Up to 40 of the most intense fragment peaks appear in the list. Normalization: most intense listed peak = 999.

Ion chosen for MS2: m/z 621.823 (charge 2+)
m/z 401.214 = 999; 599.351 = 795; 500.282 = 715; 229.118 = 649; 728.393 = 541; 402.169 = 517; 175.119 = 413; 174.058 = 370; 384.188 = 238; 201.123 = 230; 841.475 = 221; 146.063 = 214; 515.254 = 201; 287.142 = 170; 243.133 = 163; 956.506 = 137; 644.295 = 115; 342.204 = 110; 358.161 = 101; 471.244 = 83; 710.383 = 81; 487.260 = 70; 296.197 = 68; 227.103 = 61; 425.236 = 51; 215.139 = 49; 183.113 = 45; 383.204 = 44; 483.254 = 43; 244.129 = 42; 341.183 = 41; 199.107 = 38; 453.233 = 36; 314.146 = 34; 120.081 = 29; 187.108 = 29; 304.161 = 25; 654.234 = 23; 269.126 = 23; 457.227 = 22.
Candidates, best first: {"[+42.0106]-MLDLEVVPER": 0.99}
Calculated mass: 1241.6326 Da; Intensity explained: 96%; Bonds covered: 9 of 9; Source protein: Phagosome assembly factor 1 (PHAF1, Q9BSU1); Position in protein: 1-10; Species: Homo sapiens; Observed mass: 1241.631 Da; Order not fixed by the main ion series: none
Annotated peaks:
| m/z | ion |
|---|---|
| 146.063 | a1 |
| 174.058 | b1 |
| 175.119 | y1 |
| 199.107 | PE-28 internal |
| 201.123 | LD-28 internal |
| 215.139 | LE-28 internal |
| 227.103 | PE internal |
| 229.118 | LD internal |
| 243.133 | LE internal |
| 287.142 | b2 |
| 296.197 | VVP internal |
| 304.161 | y2 |
| 342.204 | LDL internal |
| 358.161 | DLE internal |
| 383.204 | y3-18 |
| 384.188 | y3-17 |
| 401.214 | y3 |
| 402.169 | b3 |
| 425.236 | EVVP internal |
| 457.227 | DLEV internal |
| 471.244 | LDLE internal |
| 483.254 | y4-17 |
| 487.260 | a4 |
| 500.282 | y4 |
| 515.254 | b4 |
| 599.351 | y5 |
| 644.295 | b5 |
| 710.383 | y6-18 |
| 728.393 | y6 |
| 841.475 | y7 |
| 956.506 | y8 |

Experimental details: The sample material stems from Homo sapiens. The peptides result from digestion with trypsin. Fragmentation type: HCD.